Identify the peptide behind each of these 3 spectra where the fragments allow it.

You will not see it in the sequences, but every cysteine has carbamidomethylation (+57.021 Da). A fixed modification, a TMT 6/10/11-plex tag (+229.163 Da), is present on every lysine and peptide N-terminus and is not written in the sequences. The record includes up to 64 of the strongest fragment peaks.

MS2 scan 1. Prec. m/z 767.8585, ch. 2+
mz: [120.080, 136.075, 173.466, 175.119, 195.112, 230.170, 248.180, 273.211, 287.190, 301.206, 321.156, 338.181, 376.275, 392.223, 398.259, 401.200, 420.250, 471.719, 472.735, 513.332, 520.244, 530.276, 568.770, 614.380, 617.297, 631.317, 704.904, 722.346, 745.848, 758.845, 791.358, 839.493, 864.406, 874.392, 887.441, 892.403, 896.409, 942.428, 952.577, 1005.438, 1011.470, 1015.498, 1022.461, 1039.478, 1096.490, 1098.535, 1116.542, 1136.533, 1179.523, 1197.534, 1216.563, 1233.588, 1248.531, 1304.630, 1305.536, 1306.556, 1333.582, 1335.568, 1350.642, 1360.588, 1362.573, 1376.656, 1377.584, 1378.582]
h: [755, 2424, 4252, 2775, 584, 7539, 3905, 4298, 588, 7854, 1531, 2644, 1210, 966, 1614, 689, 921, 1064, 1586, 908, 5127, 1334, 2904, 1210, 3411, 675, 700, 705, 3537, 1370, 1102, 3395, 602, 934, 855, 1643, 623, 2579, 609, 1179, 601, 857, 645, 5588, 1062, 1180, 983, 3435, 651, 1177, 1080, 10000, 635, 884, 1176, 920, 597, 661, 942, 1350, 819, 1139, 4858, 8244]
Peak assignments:
| m/z | ion |
|---|---|
| 175.119 | y1 |
| 338.181 | y2 |
| 1005.438 | y8 |
| 1248.531 | y11 |
| 287.190 | b1 |
| 530.276 | b4 |
| 631.317 | b5 |
| 791.358 | b6 |
| 892.403 | b7 |
| 1039.478 | b8 |
| 1096.490 | b9 |
| 1197.534 | b10 |
| 1360.588 | b11 |
| 321.156 | y2-17 |
| 874.392 | b7-18 |
| 1179.523 | b10-18 |
| 864.406 | a7 |
| 1011.470 | a8 |
| 758.845 | p-18^2 |
| 120.080 | F immonium |
| 136.075 | Y immonium |
| 230.170 | cleaved tag |
Best match: GGGETCTFGTYR - 99%
Precursor mass error: -3.9 ppm; Backbone bonds with an ion: 9 of 11; Taxon: Chaetomium thermophilum

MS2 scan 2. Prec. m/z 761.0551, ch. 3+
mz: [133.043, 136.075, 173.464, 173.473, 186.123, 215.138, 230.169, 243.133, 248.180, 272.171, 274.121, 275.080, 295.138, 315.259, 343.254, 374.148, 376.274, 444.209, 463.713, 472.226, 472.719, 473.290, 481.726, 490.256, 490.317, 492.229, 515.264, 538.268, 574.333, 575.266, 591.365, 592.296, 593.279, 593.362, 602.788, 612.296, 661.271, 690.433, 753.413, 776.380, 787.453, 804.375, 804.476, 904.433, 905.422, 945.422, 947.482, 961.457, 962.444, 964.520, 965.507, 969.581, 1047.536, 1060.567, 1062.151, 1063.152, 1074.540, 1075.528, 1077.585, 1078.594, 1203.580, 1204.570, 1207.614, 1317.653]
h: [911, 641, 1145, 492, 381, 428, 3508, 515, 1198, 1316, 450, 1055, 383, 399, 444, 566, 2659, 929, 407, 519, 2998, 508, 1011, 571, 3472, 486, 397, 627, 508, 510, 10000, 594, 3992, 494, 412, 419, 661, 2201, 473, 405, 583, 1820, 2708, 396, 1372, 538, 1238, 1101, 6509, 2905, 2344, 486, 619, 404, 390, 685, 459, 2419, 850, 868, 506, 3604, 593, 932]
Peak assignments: no ion series assigned
Best match: no confident match

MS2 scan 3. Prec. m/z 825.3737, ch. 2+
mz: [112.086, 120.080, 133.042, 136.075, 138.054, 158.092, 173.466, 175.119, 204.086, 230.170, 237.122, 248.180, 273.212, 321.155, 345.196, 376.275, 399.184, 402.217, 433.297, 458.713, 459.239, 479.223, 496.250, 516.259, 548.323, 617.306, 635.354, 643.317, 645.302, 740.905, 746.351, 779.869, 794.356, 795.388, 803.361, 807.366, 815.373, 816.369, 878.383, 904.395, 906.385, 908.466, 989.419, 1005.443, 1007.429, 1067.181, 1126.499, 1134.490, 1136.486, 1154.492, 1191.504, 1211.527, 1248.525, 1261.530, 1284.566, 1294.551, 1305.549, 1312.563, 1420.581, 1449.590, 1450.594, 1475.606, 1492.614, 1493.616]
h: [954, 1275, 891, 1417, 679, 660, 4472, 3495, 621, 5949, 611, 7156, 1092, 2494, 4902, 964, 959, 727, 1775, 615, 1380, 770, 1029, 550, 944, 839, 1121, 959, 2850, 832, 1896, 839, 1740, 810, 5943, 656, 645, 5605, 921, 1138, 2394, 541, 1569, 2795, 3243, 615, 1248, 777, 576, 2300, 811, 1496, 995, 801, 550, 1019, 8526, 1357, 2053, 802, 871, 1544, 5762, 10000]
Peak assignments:
| m/z | ion |
|---|---|
| 175.119 | y1 |
| 496.250 | y4 |
| 643.317 | y5 |
| 904.395 | y7 |
| 1005.443 | y8 |
| 1134.490 | y9 |
| 1191.504 | y10 |
| 1248.525 | y11 |
| 1305.549 | y12 |
| 345.196 | b1 |
| 402.217 | b2 |
| 459.239 | b3 |
| 516.259 | b4 |
| 645.302 | b5 |
| 746.351 | b6 |
| 906.385 | b7 |
| 1007.429 | b8 |
| 1154.492 | b9 |
| 1211.527 | b10 |
| 1312.563 | b11 |
| 158.092 | y1-17 |
| 321.155 | y2-17 |
| 479.223 | y4-17 |
| 989.419 | b8-18 |
| 1136.486 | b9-18 |
| 1294.551 | b11-18 |
| 617.306 | a5 |
| 878.383 | a7 |
| 1126.499 | a9 |
| 1284.566 | a11 |
| 816.369 | p-18^2 |
| 112.086 | R-17 immonium |
| 120.080 | F immonium |
| 133.042 | C(cam) immonium |
| 136.075 | Y immonium |
| 230.170 | cleaved tag |
Best match: N(deam)GGGETCTFGTYR - 99%
Precursor mass error: -1.6 ppm; Backbone bonds with an ion: 12 of 12; Taxon: Chaetomium thermophilum

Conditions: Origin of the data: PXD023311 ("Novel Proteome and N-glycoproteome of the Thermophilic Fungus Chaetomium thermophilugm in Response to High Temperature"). Organism of origin: Thermochaetoides thermophila. The sample was digested using trypsin. Acquisition details: instrument Q Exactive Plus, fragmentation HCD.